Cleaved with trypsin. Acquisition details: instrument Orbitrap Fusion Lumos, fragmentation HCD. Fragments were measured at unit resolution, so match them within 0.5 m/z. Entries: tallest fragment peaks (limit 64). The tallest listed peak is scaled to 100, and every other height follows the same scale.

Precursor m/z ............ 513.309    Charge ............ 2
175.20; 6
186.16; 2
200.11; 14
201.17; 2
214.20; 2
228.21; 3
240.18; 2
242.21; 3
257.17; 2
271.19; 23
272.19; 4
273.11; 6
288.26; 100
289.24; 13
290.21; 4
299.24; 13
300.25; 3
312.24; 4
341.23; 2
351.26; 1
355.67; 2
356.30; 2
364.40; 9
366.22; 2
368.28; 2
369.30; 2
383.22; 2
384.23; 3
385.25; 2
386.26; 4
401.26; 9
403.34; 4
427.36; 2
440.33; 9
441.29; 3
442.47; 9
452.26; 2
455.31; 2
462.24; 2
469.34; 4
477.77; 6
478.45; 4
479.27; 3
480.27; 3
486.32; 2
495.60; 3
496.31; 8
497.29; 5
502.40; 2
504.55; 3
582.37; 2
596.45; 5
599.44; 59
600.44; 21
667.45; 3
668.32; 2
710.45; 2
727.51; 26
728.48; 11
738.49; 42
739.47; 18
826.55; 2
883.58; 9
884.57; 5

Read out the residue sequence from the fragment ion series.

Neutral mass 1024.603 Da (precursor m/z 513.309, 2+).

The y ladder begins at 19.018 (water plus a proton) and is read from the C-terminus:
y1 175.20: +156.18 = R
y2 288.26: +113.06 = L/I
y3 403.34: +115.08 = D
y4 502.40: +99.06 = V
y5 599.44: +97.04 = P
y6 727.51: +128.07 = K/Q
y7 826.55: +99.04 = V
y8 883.58: +57.03 = G
Going from the last y ion to the whole peptide (MH+): 142.03 = a mass that would fit A + A

Starting from a proton (1.007), the b series reads from the N-terminus:
b ion 200.11: +199.10 = tentatively A + K/Q, order unknown
b ion 299.24: +99.13 = V
b ion 427.36: +128.12 = K/Q
b ion 738.49: +311.13 = a gap that this step does not resolve
Last b ion to MH+ minus water: 269.11 = tentatively L/I + R, order unknown

So far the sequence reads (142.03 Da)GV(K/Q)PVDLR, with masses in place of the unread parts. Mass does not tell L from I, so L stands for either.

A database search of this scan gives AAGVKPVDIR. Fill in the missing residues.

142.03 Da is AA, whose residues add up to 142.074.
Calculated mass 1024.603 Da; observed 1024.603 Da.

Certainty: firm
Identified fragments: 288.26 = y2; 599.44 = y5; 738.49 = b8; 727.51 = y6; 271.19 = a4 or y2-NH3; 600.44 = y5 M+1; 739.47 = b8 M+1; 200.11 = b3; 299.24 = b4; 728.48 = y6 M+1; 442.47 = y8++; 883.58 = y8; 364.40 = y6++; 175.20 = y1; 884.57 = y8 M+1; 386.26 = y3-NH3; 403.34 = y3; 826.55 = y7; 427.36 = b5; 502.40 = y4